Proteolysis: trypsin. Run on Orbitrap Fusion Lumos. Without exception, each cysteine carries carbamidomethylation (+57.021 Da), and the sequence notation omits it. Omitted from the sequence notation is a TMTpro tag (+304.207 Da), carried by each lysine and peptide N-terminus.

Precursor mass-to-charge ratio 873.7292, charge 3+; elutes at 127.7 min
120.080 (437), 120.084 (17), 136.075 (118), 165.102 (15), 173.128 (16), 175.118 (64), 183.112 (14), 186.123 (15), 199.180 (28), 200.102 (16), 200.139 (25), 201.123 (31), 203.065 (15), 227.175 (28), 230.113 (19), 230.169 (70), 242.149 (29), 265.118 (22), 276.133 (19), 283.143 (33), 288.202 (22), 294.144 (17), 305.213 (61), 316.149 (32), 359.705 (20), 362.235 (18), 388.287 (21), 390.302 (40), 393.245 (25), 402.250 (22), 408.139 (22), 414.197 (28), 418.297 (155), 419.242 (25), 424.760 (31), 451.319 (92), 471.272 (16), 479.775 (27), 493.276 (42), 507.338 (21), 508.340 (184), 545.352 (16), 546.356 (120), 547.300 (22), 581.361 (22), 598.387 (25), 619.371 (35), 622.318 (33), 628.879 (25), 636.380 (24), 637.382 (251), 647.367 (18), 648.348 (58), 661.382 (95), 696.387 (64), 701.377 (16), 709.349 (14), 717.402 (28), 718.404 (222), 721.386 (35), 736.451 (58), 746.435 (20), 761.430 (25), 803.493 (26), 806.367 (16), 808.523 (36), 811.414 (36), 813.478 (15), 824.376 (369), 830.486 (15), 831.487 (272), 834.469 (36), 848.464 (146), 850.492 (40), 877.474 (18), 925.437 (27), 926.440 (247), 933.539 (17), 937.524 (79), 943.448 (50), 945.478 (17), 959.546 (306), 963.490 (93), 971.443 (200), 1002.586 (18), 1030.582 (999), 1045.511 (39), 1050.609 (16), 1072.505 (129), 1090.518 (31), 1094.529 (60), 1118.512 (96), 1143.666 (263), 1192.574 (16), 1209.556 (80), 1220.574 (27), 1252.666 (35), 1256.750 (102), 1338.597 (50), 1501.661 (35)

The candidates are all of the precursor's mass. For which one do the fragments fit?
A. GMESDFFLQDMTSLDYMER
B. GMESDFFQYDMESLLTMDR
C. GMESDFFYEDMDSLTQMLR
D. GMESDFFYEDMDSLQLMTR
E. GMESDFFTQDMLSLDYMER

Answer: C (GMESDFFYEDMDSLTQMLR).

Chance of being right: 0.99
Peaks accounted for: 120.080 (immonium F), 136.075 (immonium Y), 175.118 (y1), 288.202 (y2), 305.213 (cleaved tag), 316.149 (internal-DSL), 362.235 (b1), 408.139 (internal-YED), 419.242 (y3), 493.276 (b2), 547.300 (y4), 622.318 (b3), 648.348 (y5), 709.349 (b4), 761.430 (y6), 806.367 (b5-H2O), 824.376 (b5), 848.464 (y7), 943.448 (a6), 945.478 (y8-H2O), 963.490 (y8), 971.443 (b6), 1090.518 (a7), 1094.529 (y9), 1118.512 (b7), 1209.556 (y10), 1338.597 (y11), 1501.661 (y12)